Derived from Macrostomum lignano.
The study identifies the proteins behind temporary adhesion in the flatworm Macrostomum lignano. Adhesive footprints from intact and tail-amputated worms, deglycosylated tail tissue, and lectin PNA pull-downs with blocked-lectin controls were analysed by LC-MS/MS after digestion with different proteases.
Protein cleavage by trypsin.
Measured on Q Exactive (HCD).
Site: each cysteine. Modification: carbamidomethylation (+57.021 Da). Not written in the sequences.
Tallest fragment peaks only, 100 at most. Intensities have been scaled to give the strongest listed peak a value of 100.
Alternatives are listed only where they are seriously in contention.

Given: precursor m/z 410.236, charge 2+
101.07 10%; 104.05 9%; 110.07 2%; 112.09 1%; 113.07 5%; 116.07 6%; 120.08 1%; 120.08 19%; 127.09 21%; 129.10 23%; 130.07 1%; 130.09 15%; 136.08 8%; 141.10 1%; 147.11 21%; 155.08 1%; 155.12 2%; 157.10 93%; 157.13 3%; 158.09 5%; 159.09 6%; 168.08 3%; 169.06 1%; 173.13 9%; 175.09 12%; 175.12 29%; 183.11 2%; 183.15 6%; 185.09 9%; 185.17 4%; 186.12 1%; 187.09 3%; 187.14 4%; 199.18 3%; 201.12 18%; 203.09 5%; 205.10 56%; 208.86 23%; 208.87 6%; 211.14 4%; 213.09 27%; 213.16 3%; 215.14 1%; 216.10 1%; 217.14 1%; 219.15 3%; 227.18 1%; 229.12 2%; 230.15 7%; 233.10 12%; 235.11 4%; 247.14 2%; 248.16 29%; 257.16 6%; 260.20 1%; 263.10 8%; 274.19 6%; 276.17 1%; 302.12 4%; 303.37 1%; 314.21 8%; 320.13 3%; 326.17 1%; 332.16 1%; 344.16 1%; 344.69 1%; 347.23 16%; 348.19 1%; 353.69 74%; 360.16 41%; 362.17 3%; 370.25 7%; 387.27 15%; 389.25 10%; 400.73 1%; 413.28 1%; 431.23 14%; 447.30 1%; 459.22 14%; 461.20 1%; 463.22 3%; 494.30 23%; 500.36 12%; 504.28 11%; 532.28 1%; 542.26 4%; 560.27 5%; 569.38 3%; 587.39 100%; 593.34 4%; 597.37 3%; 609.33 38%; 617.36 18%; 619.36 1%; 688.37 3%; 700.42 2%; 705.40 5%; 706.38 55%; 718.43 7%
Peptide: LPDFVTK
How sure: near certain
Matched intensity: 37%
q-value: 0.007
Measured neutral mass: 818.457 Da
Assigned peaks:
120.08 → imm(F)
129.10 → y1-H2O
130.09 → y1-NH3
147.11 → y1
183.15 → a2
211.14 → b2
230.15 → y2-H2O
248.16 → y2
326.17 → b3
344.69 → y6-H2O++
347.23 → y3
348.19 → internal-FVT
353.69 → y6++
360.16 → internal-PDF
362.17 → internal-DFV
459.22 → internal-PDFV
463.22 → internal-DFVT
494.30 → y4
560.27 → internal-PDFVT
609.33 → y5
688.37 → y6-H2O
706.38 → y6